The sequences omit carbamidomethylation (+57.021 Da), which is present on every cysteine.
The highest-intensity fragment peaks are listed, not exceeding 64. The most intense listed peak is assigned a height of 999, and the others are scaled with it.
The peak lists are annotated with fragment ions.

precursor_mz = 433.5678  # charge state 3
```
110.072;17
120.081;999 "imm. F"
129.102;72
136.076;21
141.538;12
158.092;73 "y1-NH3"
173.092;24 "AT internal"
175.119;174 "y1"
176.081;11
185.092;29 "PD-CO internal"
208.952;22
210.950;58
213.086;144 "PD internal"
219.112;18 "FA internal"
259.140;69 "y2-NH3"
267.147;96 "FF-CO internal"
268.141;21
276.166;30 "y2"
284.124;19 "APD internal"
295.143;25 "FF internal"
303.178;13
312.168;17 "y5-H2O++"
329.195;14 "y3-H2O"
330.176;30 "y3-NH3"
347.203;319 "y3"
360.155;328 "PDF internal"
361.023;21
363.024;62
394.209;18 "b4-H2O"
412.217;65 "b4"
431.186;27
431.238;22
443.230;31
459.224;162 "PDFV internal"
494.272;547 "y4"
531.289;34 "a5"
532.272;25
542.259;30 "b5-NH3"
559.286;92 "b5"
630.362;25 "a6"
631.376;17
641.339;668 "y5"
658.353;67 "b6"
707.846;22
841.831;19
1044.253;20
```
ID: KAPDFVFFATR (0.99)
Modifications: none; Monoisotopic mass: 1297.6819 Da; Bond coverage: 7 of 10; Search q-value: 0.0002; Species: Apis mellifera; Neutral mass: 1297.682 Da

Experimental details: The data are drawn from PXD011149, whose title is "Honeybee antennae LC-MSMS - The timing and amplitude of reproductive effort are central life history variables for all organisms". Sample organism: Apis mellifera. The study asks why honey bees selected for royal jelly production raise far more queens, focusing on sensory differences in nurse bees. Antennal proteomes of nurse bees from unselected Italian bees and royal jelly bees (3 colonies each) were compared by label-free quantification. Protease for the digest: trypsin. The instrument used was Q Exactive.